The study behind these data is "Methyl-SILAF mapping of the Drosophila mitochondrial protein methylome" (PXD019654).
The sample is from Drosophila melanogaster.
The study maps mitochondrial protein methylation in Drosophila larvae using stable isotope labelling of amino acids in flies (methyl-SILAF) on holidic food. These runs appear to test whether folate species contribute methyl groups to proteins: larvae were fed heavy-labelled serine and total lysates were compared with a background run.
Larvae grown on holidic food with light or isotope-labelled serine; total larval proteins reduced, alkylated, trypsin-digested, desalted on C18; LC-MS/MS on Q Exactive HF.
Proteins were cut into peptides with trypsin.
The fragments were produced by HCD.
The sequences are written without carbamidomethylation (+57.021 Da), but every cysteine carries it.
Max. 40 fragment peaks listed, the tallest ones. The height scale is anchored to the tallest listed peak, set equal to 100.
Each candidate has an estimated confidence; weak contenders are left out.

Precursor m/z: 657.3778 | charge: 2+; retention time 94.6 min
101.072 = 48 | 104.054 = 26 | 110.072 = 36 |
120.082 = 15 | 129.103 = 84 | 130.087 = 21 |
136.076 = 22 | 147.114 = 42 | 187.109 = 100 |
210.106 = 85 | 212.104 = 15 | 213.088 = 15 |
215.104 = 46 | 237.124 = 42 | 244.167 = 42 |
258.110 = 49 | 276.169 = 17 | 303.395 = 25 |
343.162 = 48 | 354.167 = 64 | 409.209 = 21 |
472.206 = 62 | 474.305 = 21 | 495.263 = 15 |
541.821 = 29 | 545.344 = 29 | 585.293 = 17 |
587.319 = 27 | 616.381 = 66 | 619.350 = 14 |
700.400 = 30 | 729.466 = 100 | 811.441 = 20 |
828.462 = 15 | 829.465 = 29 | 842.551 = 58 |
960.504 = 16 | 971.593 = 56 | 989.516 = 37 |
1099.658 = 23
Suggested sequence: DVQEIIAAAQKK, 99%
Monoisotopic mass: 1312.7351 Da | Bonds covered: 8 of 11 | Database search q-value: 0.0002 | Protein: Small ribosomal subunit protein bS6m (mRpS6, Q9VZD5) | Protein positions: 118-129 | Protein's organism: Drosophila melanogaster | Residues the ladder does not order: D1-V2, A9-K11
Explained peaks: 101.07 immonium Q, 129.10 y1-H2O, 130.09 y1-NH3, 147.11 y1, 187.11 a2, 215.10 b2, 258.11 internal QE, 343.16 b3, 472.21 b4, 474.31 y4, 541.82 y10-NH3 2+, 545.34 y5, 585.29 b5, 616.38 y6, 729.47 y7, 842.55 y8, 971.59 y9, 1099.66 y10